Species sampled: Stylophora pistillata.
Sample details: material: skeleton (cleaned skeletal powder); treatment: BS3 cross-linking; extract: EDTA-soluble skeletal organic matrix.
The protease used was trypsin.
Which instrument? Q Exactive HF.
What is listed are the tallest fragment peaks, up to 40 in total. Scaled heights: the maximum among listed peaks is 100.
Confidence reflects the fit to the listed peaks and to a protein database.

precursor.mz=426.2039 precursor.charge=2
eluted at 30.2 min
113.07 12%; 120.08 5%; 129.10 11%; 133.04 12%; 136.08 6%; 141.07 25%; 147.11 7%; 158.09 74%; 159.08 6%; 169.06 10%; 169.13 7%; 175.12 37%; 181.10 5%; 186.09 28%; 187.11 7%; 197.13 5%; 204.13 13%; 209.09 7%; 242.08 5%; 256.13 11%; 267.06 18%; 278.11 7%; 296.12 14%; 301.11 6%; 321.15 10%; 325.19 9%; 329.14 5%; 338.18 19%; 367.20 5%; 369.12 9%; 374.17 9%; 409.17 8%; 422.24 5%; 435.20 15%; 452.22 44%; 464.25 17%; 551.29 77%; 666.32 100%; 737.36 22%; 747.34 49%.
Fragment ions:
ion	m/z
y1	175.12
y2	338.18
y3	452.22
y4	551.29
y5	666.32
y6	737.36
b2	186.09
b3	301.11
y2-NH3	321.15
y3-NH3	435.20
b2-NH3	169.06
a2	158.09
internal NY	278.11
internal DVN	329.14
Y immonium	136.08
Proposed peptide: NADVNYR (prob. 0.99)
Mods: none | Elemental formula: C35H54N12O13 | Calculated monoisotopic mass: 850.3933 Da | Error: -0.1 ppm | Explained intensity: 62% | Protein's organism: Stylophora pistillata | Residues whose order the peaks leave open: none